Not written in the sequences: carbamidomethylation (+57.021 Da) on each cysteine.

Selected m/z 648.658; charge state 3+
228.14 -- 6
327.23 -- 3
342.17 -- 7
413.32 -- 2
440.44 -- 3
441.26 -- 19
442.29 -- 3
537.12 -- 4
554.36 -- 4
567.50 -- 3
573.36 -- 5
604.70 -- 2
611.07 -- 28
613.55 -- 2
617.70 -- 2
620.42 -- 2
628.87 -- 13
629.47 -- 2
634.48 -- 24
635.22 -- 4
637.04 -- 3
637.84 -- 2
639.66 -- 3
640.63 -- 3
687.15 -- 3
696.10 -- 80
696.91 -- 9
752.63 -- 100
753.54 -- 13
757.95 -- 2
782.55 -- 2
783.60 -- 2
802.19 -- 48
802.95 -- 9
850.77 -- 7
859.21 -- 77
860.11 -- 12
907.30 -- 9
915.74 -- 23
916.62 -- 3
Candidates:
  [+43.0058]-ALNVIPCGYHRYYFK: 80%
Measured neutral mass: 1942.952 Da
Fragment assignments:
| m/z | ion |
|---|---|
| 567.50 | y8 2+ |
| 696.10 | y10 2+ |
| 752.63 | y11 2+ |
| 802.19 | y12 2+ |
| 859.21 | y13 2+ |
| 915.74 | y14 2+ |
| 611.07 | y14 3+ |
| 228.14 | b2 |
| 342.17 | b3 |
| 441.26 | b4 |
| 554.36 | b5 |
| 634.48 | b6-NH3 |
| 442.29 | b4 isotope |

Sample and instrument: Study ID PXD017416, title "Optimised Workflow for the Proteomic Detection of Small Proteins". In terms of species, the sample is from Bacillus subtilis subsp. subtilis str. 168. Experimental condition: strain: 168 trp+; material: cells; extract: Lys-C digest; method: LTQ Orbitrap Elite, CID. Fragmented by CID. Fragment m/z values are accurate only to about 0.5.